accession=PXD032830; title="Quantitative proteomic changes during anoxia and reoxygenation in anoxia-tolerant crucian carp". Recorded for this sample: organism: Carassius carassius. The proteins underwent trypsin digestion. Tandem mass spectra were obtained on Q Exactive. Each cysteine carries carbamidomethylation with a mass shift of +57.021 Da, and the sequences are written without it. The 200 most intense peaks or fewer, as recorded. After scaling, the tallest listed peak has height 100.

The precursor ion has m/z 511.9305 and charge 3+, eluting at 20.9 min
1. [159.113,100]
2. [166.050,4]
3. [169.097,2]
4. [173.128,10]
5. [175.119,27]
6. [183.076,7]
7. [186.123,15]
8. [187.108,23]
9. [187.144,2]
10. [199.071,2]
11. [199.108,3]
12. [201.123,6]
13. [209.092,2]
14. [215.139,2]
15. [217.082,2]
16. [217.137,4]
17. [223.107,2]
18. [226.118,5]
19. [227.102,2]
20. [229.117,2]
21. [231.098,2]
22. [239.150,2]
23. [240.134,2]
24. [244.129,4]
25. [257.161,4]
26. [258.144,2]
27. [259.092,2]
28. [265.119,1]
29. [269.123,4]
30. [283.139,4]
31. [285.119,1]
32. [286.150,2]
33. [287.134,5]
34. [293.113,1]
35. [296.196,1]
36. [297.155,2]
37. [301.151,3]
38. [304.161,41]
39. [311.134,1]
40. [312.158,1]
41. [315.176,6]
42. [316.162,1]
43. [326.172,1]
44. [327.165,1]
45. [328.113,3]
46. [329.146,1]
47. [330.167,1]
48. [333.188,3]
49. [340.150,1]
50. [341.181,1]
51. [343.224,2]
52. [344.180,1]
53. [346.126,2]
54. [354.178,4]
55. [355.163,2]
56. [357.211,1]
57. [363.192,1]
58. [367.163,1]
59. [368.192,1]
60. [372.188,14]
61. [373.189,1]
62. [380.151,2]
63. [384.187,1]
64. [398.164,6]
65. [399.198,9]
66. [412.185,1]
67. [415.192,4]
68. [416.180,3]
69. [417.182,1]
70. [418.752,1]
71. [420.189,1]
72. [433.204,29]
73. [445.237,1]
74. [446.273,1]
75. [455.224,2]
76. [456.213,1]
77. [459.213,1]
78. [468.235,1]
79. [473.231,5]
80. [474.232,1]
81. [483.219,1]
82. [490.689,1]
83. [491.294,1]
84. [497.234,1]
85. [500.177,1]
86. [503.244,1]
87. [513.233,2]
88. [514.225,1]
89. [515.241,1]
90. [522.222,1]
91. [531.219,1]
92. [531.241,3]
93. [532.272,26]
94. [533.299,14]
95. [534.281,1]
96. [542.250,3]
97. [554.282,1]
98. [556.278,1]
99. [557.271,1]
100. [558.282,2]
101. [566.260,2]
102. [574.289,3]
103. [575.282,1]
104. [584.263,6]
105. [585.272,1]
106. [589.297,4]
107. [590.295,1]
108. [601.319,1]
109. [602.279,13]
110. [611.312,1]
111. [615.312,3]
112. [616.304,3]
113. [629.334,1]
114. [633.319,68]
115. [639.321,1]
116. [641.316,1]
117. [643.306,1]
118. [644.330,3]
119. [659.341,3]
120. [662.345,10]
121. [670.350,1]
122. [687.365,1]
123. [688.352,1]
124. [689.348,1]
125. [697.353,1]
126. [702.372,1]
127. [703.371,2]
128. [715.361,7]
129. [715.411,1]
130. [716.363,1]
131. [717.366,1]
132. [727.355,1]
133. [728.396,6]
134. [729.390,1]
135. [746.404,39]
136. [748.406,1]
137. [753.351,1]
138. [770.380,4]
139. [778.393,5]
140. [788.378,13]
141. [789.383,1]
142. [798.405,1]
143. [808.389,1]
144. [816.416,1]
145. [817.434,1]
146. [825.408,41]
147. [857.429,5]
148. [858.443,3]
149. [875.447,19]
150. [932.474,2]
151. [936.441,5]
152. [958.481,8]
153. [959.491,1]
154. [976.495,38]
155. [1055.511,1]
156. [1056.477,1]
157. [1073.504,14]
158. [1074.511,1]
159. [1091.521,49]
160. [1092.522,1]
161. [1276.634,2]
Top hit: SVAGKDTELTVEER
Match confidence: very high, 99%
Calculated mass: 1532.7682 Da
Precursor mass error: +0.9 ppm
Intensity explained: 71%
Bond coverage: 11 of 13
Residues the ladder does not order: S1-V2, G4-K5
Peak annotations: 159.11 = a2, 633.32 = y5, 1091.52 = y9, 304.16 = y2, 746.40 = y6, 976.50 = y8, 433.20 = y3, 175.12 = y1, 532.27 = y4, 187.11 = b2, 875.45 = y7, 186.12 = internal GK, 372.19 = internal AGKD, 1073.50 = y9-H2O, 788.38 = b8, 173.13 = internal TV-CO, 958.48 = y8-H2O, 715.36 = y13-NH3^2, 728.40 = y6-H2O, 201.12 = internal TV, 287.13 = y2-NH3, 857.43 = y7-H2O, 244.13 = internal KD, 257.16 = internal AGK, 415.19 = y3-H2O, 328.11 = internal DTE-H2O, 301.15 = internal GKD, 416.18 = y3-NH3, 615.31 = y5-H2O, 659.34 = b7, 258.14 = b3, 558.28 = b6, 346.13 = internal DTE, 187.14 = internal LT-CO, 1276.63 = y11, 215.14 = internal LT, 286.15 = y2-H2O, 199.07 = internal DT-H2O, 169.10 = b2-H2O, 231.10 = internal TE, 217.08 = internal DT, 229.12 = internal VE, 297.16 = b4-H2O, 259.09 = internal EE, 240.13 = b3-H2O, 1074.51 = y9-H2O 13C, 1092.52 = y9 13C, 515.24 = y4-NH3, 326.17 = internal TEL-H2O, 789.38 = b8 13C, 312.16 = internal TVE-H2O, 344.18 = internal TEL, 330.17 = internal TVE, 373.19 = internal AGKD 13C, 959.49 = y8-H2O 13C, 417.18 = y3-NH3 13C
Looks chimeric with: AQYESLSAR (2+, m/z 512.76): 333.19 = y3, 446.27 = y4, 662.35 = y6, 825.41 = y7